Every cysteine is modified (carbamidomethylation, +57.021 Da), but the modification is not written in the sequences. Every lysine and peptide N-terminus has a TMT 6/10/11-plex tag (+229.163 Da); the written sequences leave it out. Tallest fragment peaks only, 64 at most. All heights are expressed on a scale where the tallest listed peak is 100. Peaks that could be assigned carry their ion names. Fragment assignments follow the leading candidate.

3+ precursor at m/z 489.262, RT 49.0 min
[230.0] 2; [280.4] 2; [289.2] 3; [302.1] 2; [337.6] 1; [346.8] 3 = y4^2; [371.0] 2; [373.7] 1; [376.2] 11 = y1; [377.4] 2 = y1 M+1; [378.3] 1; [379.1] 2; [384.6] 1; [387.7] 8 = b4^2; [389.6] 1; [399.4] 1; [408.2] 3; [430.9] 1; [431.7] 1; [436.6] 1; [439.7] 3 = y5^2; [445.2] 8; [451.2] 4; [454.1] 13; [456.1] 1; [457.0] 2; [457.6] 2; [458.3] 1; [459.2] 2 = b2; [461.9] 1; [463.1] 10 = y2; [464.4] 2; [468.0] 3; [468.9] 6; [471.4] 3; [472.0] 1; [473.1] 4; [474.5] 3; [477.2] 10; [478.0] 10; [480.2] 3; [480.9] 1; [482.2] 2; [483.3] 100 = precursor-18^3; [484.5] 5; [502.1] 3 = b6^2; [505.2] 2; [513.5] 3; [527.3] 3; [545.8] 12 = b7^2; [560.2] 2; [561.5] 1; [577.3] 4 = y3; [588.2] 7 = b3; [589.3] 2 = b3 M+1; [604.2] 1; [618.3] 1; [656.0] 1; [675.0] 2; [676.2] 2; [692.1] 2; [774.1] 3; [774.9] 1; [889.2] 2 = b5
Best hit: TQEWDNSK
Certainty: 99%
Modified residues: only the fixed ones
Chemical formula: C58[13C]8H102N14[15N]2O21
Monoisotopic mass: 1464.7615 Da
Explained intensity: 55%
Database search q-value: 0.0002
Observed mass: 1464.764 Da
Order not shown by the fragments: T1-Q2

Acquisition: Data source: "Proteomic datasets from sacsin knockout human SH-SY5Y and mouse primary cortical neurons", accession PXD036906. Source organism: Mus musculus. Protein digestion was performed with trypsin. Fragmentation: CID. Fragments were measured at unit resolution, so match them within 0.5 m/z.